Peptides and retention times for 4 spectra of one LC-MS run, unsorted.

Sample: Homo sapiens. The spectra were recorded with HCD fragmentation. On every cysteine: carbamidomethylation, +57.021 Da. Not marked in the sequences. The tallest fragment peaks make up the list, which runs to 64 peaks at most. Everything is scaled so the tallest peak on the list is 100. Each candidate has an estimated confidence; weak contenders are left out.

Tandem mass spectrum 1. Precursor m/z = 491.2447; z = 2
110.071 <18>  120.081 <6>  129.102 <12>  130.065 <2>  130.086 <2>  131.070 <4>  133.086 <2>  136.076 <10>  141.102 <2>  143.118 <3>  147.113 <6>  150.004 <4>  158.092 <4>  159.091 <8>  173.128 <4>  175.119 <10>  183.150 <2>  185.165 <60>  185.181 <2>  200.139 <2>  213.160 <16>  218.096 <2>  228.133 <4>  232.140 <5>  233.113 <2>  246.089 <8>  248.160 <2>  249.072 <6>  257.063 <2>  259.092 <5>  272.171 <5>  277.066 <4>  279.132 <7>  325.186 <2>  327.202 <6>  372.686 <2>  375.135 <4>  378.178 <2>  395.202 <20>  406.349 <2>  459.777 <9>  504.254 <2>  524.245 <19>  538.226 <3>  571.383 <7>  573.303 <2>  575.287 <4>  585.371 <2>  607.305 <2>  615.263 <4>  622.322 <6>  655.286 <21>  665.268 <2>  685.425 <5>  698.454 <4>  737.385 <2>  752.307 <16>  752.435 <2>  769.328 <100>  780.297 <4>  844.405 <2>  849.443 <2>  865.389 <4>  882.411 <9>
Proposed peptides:
* VINMEYGR [0.99]
Peaks accounted for:
y6 769.33
a2 185.17
y5 655.29
y3 395.20
y4 524.25
y6-NH3 752.31
b2 213.16
y1 175.12
Imm-Y 136.08
y7 882.41
internal NM 246.09
b3 327.20
y2 232.14
internal IN 228.13
internal NME 375.14
y7-NH3 865.39
y1-NH3 158.09
internal NM-CO 218.10
y3-NH3 378.18
internal IN-CO 200.14
Elution time: 35.7 minutes

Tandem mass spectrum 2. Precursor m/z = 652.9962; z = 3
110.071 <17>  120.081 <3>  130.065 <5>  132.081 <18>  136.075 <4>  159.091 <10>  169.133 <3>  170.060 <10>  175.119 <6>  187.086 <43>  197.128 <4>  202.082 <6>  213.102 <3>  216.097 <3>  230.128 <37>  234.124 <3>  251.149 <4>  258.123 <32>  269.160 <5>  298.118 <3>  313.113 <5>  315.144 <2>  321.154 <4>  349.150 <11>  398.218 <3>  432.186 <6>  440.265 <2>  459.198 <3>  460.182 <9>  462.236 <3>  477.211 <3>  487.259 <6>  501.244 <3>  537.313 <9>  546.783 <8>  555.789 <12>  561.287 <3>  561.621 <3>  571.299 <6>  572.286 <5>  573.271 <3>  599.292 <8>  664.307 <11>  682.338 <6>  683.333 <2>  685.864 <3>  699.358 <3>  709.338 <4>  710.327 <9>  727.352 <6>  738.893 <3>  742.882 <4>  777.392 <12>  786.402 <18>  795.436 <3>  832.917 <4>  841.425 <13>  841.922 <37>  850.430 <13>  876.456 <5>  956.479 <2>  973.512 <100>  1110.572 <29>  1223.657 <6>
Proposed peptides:
* AWQSNFLHPVIYYYR [0.98]
Peaks accounted for:
y7 973.51
a2 230.13
y13-NH3++ 841.92
b2 258.12
y8 1110.57
y12++ 786.40
Imm-H 110.07
y13++ 850.43
y13-H2O++ 841.43
y5 777.39
y8++ 555.79
y4 664.31
internal SNF 349.15
Imm-W 159.09
internal SN 202.08
y1 175.12
y9 1223.66
y7++ 487.26
y6 876.46
Imm-Y 136.08
internal LH 251.15
y11++ 742.88
y2-NH3 321.15
internal PV 197.13
y3 501.24
Imm-F 120.08
internal PV-CO 169.13
internal QS 216.10
internal FLH 398.22
internal QSNF 477.21
y10++ 685.86
internal SNFL 462.24
internal WQ 315.14
y7-NH3 956.48
Elution time: 58.8 minutes

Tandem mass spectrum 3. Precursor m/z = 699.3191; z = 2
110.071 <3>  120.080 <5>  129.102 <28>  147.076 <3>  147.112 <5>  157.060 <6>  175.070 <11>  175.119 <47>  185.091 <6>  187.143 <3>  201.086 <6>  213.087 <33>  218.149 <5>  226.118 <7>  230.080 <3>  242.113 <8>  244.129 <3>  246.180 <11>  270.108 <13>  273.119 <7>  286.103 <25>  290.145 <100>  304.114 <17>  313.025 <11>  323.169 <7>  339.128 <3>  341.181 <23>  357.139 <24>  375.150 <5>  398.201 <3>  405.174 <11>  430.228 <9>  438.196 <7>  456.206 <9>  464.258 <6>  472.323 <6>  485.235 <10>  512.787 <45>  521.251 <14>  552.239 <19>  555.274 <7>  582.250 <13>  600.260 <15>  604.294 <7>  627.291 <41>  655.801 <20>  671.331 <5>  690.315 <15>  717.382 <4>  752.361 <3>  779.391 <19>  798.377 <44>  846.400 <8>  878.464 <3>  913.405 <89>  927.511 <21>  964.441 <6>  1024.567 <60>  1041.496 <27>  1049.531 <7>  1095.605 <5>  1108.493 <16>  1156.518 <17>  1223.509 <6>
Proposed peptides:
* SGPDKDVFFDDR [0.99]
Peaks accounted for:
y2 290.15
y7 913.41
y1 175.12
y6 798.38
y10++ 627.29
internal PD 213.09
y8 1041.50
b4 357.14
internal PDK 341.18
y11++ 655.80
y4 552.24
y9 1156.52
b10 1108.49
b6 600.26
prec-H2O++ 690.32
y8++ 521.25
b6-H2O 582.25
internal GPD 270.11
y3 405.17
b5 485.24
internal PDKD 456.21
b3 242.11
b8 846.40
y2-NH3 273.12
internal PDKDV 555.27
internal PD-CO 185.09
b11 1223.51
Imm-F 120.08
internal GPDK 398.20
internal DK 244.13
b4-H2O 339.13
Elution time: 39.7 minutes

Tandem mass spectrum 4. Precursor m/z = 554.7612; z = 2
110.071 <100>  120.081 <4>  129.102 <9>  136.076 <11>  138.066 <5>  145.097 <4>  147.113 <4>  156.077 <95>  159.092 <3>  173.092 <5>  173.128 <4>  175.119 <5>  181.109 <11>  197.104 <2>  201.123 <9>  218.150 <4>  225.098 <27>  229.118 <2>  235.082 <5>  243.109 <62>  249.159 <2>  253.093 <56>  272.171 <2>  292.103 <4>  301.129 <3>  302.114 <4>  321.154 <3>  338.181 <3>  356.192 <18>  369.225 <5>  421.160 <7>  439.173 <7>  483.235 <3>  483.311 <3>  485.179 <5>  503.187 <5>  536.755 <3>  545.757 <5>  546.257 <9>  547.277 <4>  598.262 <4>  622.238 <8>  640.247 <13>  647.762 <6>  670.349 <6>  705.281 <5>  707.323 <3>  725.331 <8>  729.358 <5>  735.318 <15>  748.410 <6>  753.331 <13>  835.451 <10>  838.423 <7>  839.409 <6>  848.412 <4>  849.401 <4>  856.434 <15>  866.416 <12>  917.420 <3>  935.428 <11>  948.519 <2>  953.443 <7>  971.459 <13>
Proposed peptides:
* HDWNSLLSH [0.99]
Peaks accounted for:
Imm-H 110.07
y1 156.08
y2 243.11
b2 253.09
a2 225.10
y3 356.19
b6-H2O 735.32
y7 856.43
b6 753.33
y8 971.46
b5 640.25
b7 866.42
b8-H2O 935.43
internal SL 201.12
a6 725.33
b5-H2O 622.24
b8 953.44
b3 439.17
y7-H2O 838.42
b3-H2O 421.16
y7-NH3 839.41
y6 670.35
b2-H2O 235.08
internal DWNS 503.19
y1-H2O 138.07
prec-H2O++ 545.76
internal DW 302.11
b7-H2O 848.41
internal SL-CO 173.13
internal WN 301.13
Imm-W 159.09
y3-H2O 338.18
Elution time: 42.0 minutes